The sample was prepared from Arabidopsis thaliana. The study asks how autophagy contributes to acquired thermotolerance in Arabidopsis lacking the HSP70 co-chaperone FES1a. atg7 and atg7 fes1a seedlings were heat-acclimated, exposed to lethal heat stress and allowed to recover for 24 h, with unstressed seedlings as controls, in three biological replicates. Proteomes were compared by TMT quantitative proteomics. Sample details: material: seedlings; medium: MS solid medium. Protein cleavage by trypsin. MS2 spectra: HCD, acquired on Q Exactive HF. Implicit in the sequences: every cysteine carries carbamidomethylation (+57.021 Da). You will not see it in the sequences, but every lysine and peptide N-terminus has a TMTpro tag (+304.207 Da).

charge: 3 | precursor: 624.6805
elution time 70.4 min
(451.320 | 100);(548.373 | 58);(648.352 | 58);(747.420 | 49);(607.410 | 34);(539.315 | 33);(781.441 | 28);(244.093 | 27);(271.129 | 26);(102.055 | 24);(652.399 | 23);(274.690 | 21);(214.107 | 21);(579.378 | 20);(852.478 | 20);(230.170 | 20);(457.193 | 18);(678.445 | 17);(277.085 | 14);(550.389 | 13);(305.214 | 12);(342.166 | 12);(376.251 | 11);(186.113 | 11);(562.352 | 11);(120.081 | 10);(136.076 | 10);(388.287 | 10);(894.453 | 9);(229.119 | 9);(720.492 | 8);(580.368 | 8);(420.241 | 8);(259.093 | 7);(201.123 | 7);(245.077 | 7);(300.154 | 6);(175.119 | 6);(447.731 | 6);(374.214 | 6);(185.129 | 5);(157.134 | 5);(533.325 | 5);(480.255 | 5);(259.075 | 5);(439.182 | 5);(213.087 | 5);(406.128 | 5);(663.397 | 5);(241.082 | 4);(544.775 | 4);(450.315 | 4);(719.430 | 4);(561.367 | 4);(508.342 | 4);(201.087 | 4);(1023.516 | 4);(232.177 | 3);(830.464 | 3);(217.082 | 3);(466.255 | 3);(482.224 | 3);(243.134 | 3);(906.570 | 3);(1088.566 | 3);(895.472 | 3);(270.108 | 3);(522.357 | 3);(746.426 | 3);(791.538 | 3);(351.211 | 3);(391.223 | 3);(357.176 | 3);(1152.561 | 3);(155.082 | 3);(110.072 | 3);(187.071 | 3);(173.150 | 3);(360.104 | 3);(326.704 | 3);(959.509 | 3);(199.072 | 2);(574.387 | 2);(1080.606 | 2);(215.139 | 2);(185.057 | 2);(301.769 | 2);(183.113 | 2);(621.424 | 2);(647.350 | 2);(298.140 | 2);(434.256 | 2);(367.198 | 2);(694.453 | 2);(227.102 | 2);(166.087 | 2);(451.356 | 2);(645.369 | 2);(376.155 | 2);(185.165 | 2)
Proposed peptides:
  DLDVM[Oxidation]EELGVK 0.99
Mods: oxidation on M5
Theoretical neutral mass: 1871.0207 Da
Intensity explained: 34%
Precursor neutral mass: 1871.020 Da
Fragment annotation:
mz,ion
102.055,immonium E
300.154,int. ELG
305.214,tag ion
376.155,int. VM[Oxidation]E
406.128,int. M[Oxidation]EE
420.241,b1
451.320,y1
533.325,b2
550.389,y2
607.410,y3
648.352,b3
719.430,a4
720.492,y4
747.420,b4
894.453,b5